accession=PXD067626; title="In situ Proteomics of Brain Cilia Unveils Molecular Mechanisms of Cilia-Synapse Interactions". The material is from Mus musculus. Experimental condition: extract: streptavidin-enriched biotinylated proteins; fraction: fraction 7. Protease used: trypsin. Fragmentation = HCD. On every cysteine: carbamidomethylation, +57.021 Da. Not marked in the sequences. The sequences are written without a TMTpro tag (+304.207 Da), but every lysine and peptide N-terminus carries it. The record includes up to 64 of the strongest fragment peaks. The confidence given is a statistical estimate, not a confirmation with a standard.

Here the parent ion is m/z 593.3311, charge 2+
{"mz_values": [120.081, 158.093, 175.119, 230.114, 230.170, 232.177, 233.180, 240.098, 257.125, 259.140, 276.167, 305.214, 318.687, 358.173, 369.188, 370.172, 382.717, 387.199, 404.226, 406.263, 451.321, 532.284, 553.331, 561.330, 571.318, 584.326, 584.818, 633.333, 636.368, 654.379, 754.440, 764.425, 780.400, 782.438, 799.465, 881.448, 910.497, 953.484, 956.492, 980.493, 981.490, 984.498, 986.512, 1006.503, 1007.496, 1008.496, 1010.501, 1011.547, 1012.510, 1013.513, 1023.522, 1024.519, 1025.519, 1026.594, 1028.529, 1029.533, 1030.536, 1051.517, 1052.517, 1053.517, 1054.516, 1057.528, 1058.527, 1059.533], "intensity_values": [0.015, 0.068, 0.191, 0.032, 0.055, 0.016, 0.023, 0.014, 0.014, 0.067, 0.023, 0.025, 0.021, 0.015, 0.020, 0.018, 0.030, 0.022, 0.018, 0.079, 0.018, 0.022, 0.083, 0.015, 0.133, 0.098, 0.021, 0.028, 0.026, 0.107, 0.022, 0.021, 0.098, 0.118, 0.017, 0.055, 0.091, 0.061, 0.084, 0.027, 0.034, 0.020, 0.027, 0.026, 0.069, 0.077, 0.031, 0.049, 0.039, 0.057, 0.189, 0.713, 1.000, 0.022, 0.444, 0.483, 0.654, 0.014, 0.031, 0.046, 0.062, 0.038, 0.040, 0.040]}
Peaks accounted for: 175.119 is y1 +R, 276.167 is y2 +T, 404.226 is y3 +Q, 532.284 is y4 +Q, 633.333 is y5 +T, 780.400 is y6 +F, 406.263 is b1 +T, 553.331 is b2 +F, 654.379 is b3 +T, 782.438 is b4 +Q, 910.497 is b5 +Q, 1011.547 is b6 +T, 158.093 is y1-NH3, 259.140 is y2-NH3, 387.199 is y3-NH3, 636.368 is b3-H2O, 764.425 is b4-H2O, 754.440 is a4, 584.326 is parent-H2O 2+, 584.818 is parent-NH3 2+, 358.173 is int TQQ, 120.081 is immonium F, 305.214 is intact tag
Sequences that fit: {"TFTQQTR": 0.99}
Mods: only the fixed ones
Calculated monoisotopic mass: 1184.6474 Da
From protein: Dual specificity calcium/calmodulin-dependent 3',5'-cyclic nucleotide phosphodiesterase 1B (Pde1b, Q01065)
Position in protein: 103-109
Observed mass: 1184.648 Da
Termini: one end was not made by the enzyme